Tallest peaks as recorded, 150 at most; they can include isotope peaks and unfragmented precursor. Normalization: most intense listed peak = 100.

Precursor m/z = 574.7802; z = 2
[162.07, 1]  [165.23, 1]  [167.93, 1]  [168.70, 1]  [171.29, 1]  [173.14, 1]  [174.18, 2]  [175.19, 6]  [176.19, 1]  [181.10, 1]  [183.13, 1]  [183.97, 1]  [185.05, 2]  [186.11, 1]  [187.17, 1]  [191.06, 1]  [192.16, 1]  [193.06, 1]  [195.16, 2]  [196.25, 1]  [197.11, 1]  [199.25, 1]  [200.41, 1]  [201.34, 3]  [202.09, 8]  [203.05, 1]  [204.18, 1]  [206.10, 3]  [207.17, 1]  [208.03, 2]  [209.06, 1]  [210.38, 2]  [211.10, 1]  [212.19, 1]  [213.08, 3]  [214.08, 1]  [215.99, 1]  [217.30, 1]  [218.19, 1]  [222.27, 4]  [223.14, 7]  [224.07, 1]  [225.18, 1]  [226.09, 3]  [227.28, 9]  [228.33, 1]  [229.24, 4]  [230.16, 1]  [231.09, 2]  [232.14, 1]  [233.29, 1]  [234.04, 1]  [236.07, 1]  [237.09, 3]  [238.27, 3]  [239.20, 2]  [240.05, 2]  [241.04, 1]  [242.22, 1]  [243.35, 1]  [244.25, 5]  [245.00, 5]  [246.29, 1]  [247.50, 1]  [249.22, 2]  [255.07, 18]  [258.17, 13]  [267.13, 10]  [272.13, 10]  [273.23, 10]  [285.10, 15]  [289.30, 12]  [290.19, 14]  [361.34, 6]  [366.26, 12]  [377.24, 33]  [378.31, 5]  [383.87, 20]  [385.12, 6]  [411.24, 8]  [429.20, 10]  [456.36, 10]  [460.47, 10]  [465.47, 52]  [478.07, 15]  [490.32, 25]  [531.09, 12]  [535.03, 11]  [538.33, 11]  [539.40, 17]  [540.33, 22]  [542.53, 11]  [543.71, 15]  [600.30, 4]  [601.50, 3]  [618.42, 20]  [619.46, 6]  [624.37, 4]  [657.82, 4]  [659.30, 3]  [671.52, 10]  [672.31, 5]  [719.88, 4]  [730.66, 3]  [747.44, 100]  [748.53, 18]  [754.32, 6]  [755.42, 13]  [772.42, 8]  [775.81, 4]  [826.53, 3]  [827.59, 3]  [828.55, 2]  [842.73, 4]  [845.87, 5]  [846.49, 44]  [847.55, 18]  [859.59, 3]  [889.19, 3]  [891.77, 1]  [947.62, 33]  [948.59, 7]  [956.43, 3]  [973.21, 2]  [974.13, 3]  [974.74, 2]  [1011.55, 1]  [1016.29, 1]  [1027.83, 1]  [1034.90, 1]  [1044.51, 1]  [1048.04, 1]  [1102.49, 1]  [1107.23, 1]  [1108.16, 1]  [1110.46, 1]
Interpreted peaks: [(174.18, "a2"), (175.19, "y1"), (202.09, "b2"), (272.13, "y2-H2O"), (273.23, "y2-NH3"), (285.10, "b3-H2O"), (290.19, "y2"), (377.24, "y3"), (378.31, "y3 13C"), (465.47, "y8-H2O++"), (490.32, "y4"), (600.30, "y5-H2O"), (618.42, "y5"), (619.46, "y5 13C"), (659.30, "b6"), (747.44, "y6"), (748.53, "y6 13C"), (755.42, "b7-NH3"), (772.42, "b7"), (846.49, "y7"), (847.55, "y7 13C"), (859.59, "b8"), (947.62, "y8"), (948.59, "y8 13C"), (956.43, "b9-H2O")]
Candidate: NSTVEQLSDR, probability 0.99
Modifications: none; Calculated mass: 1147.5469 Da; Bond coverage: 8 of 9; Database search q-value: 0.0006; Taxon: Bacillus subtilis; Specificity: one end was not made by the enzyme; Order taken from the database: N1-S2

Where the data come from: The specimen is from Bacillus subtilis subsp. subtilis str. 168. Recorded for this sample: strain: 168; material: cells; medium: LB; extract: anti-FLAG affinity pull-down, in-gel tryptic digest. Proteins were digested with trypsin. Data acquired on Q Exactive Plus. Expect fragment mass errors of up to 0.5 m/z.